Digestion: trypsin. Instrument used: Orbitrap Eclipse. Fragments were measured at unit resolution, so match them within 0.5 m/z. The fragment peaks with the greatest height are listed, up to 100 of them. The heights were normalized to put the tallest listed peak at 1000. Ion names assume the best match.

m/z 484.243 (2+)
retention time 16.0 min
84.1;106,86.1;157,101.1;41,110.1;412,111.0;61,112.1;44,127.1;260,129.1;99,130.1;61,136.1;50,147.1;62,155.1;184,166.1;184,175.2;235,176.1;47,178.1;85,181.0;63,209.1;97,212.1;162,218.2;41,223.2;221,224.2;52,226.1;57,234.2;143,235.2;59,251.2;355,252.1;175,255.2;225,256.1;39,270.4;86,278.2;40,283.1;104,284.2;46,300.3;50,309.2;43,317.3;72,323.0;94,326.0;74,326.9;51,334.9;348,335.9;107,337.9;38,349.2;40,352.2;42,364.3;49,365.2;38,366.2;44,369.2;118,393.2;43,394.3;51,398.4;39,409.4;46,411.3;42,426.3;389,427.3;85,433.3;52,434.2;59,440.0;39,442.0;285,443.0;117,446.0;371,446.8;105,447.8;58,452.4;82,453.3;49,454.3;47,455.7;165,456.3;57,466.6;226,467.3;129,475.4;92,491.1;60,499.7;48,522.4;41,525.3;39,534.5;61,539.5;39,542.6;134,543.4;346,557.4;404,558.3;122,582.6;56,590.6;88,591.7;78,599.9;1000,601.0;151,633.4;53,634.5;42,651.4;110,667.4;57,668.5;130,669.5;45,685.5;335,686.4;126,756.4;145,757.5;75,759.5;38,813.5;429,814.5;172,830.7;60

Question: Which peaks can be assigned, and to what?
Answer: 127.1 (a2), 155.1 (b2), 175.2 (y1), 212.1 (b3), 255.2 (a4 or y2-NH3), 283.1 (b4), 352.2 (y3-NH3), 369.2 (y3), 393.2 (b5-H2O), 394.3 (b5-NH3), 411.3 (b5), 426.3 (y4), 427.3 (y4 M+1), 475.4 (precursor-H2O++), 525.3 (b6-NH3), 557.4 (y5), 558.3 (y5 M+1), 685.5 (y6), 686.4 (y6 M+1), 756.4 (y7), 757.5 (y7 M+1), 813.5 (y8), 814.5 (y8 M+1)

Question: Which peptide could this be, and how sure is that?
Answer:
1. GPGAQMGPPR: 99%

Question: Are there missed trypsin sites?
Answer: No, none.

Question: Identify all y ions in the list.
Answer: y1, y3, y4, y5, y6, y7 and y8.